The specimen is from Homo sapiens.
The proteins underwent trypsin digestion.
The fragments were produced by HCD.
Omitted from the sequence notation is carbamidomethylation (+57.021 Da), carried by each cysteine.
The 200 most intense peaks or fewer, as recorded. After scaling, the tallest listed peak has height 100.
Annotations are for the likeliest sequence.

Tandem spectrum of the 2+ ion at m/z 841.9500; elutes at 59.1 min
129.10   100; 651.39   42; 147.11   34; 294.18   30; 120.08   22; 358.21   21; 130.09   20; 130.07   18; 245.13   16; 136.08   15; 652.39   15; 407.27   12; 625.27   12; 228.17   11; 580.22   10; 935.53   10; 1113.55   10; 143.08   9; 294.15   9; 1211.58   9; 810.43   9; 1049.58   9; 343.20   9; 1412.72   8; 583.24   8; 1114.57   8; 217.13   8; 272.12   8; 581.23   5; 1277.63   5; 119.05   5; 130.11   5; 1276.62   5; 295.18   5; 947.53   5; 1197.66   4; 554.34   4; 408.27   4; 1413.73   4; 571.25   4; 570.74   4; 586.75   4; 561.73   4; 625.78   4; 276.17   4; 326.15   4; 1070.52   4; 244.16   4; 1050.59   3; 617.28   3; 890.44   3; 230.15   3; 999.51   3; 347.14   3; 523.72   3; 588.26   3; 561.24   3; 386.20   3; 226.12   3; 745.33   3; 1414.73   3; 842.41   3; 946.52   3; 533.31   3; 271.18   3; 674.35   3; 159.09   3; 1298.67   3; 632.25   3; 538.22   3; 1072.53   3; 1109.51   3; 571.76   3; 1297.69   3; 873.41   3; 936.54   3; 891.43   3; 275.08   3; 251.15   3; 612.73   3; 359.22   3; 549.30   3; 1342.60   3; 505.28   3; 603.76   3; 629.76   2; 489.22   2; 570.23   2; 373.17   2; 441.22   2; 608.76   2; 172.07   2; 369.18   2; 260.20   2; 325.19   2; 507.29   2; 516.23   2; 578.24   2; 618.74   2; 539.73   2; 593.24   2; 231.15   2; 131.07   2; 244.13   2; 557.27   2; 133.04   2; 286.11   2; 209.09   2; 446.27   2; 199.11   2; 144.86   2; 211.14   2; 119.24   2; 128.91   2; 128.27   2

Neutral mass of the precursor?
1681.885 Da. Working: subtract the proton mass 1.00728 from the m/z, then multiply by 2.

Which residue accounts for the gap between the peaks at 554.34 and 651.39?
A gap of 97.05 fits proline (P), residue mass 97.05.

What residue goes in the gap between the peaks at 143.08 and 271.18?
It works out to 128.10, which fits lysine (K) (residue mass 128.09).

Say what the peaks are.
{"120.08": "imm(F)", "129.10": "y1-H2O", "130.09": "y1-NH3", "130.11": "y1-H2O 13C", "143.08": "b1", "147.11": "y1", "271.18": "b2", "276.17": "y2-H2O", "286.11": "int. NGN", "294.18": "y2", "295.18": "y2 13C", "325.19": "int. NLP", "358.21": "a3", "359.22": "a3 13C", "369.18": "b3-NH3", "386.20": "b3", "407.27": "y3", "408.27": "y3 13C", "554.34": "y4", "651.39": "y5", "652.39": "y5 13C", "935.53": "y8", "936.54": "y8 13C", "1049.58": "y9", "1050.59": "y9 13C", "1297.69": "y11", "1412.72": "y12", "1413.73": "y12 13C", "1414.73": "y12 13C2"}

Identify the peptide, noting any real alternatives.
{"[+43.0058]-VKDTFNGNLPFLFK": "almost certain, 99%"}

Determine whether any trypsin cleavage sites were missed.
The peptide has 1, after K2.